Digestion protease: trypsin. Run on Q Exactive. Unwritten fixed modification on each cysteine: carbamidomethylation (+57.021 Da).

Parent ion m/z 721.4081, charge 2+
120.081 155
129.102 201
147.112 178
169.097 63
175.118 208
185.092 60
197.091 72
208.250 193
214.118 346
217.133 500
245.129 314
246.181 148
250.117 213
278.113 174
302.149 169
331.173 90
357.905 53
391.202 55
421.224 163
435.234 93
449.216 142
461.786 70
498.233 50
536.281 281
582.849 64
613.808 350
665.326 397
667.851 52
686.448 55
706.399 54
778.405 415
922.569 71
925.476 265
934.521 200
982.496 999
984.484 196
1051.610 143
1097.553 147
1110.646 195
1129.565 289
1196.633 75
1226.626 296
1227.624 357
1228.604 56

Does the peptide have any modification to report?
No modifications to list.

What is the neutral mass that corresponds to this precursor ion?
1440.802 Da, calculated as (m/z − 1.00728) × 2.

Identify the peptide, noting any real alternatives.
NYIEHVDLLVVK [firm, 99%]

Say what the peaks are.
a2 250.117, y1-H2O 129.102, b8 984.484, y1 147.112, b2 278.113, y2 246.181, b9 1097.553, y9 1051.610, b10 1196.633, y8 922.569, y8 2+ 461.786, y10 2+ 582.849, b3 391.202, y6 686.448
Apparently also in the isolation window: VNPFGFIETPYR, charge 2, m/z 720.37; its peaks: y1 175.118, b2 214.118, y3 435.234, y4 536.281, y5 665.326, y6 778.405, y7 925.476, y8 982.496, y9 1129.565